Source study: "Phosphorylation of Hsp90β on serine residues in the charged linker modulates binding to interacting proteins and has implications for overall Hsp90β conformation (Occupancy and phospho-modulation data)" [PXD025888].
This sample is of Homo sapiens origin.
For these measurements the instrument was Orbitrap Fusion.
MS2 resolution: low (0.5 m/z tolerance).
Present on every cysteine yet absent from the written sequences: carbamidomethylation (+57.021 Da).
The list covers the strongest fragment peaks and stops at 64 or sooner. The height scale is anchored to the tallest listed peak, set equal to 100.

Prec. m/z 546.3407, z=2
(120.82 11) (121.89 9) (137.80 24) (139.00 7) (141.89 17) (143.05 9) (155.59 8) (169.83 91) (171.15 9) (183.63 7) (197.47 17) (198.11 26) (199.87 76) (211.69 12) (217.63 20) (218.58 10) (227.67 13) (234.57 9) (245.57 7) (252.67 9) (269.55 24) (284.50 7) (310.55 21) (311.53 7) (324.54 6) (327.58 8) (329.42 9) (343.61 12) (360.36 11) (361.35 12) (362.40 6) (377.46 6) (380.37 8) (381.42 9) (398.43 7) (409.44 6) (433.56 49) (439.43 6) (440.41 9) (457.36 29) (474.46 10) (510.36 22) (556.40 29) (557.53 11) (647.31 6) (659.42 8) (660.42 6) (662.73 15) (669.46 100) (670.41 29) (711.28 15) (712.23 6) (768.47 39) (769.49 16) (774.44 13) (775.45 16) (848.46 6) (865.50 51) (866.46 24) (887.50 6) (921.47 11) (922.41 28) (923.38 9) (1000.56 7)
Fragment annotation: 324.54 -> b3, 433.56 -> y8^2, 439.43 -> y4-H2O, 457.36 -> y4, 556.40 -> y5, 557.53 -> y5 iso1, 669.46 -> y6, 670.41 -> y6 iso1, 768.47 -> y7, 769.49 -> y7 iso1, 848.46 -> y8-NH3, 865.50 -> y8, 866.46 -> y8 iso1
Match: LIPVLVNGMK(+8.01)
Probability: 99%
Alternative assignments: none found
Modified residues: a heavy SILAC label on K10
Elemental formula: C44[13C]6H90N10[15N]2O12S
Share of listed intensity explained: 35%
Bonds covered: 5 of 9
Source protein: Transportin-1 (TNPO1, Q92973)
Location: 308-317
Protein's organism: Homo sapiens
Neutral mass: 1090.667 Da